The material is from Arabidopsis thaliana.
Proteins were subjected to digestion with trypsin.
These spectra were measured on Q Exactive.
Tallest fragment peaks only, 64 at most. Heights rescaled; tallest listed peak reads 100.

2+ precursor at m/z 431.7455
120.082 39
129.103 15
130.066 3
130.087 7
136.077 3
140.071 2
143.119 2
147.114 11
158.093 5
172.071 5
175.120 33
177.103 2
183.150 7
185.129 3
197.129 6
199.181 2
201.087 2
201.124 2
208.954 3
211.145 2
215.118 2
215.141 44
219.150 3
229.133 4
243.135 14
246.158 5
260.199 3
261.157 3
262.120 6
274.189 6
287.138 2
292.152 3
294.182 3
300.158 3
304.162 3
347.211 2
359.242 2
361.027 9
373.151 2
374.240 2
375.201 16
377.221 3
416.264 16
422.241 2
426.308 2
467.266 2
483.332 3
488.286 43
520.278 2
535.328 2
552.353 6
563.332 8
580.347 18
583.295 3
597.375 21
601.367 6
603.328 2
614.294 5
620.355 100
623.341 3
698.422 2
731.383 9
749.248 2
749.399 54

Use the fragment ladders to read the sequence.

Neutral mass 861.476 Da (precursor m/z 431.7455, 2+).

y ladder from the C-terminus, baseline water + proton = 19.018:
y1 175.120: +156.102 = R
y2 246.158: +71.038 = A
y3 359.242: +113.084 = L/I
y4 416.264: +57.022 = G
y5 563.332: +147.068 = F
y6 620.355: +57.023 = G
y7 749.399: +129.044 = E
Difference between MH+ and the last y ion: 113.08 = L/I

b ladder, read from the N-terminal end, beginning with a proton (1.007):
b2 243.135: +242.128 = tentatively E + L/I, or K + N, order unknown
b3 300.158: +57.023 = G

Matched peptide: IEGFGLAR. Calculated mass: 861.471 Da. Caveat: nothing in these steps tells L from I.

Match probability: 99%
Peak identities:
175.12 y1 +R
246.16 y2 +A
359.24 y3 +L
416.26 y4 +G
563.33 y5 +F
620.36 y6 +G
749.40 y7 +E
375.20 y7++
243.14 b2 +IE
300.16 b3 +G
158.09 y1-NH3
229.13 y2-NH3
603.33 y6-NH3
731.38 y7-H2O
215.14 a2
185.13 int. LA
262.12 int. GFG
120.08 Imm-F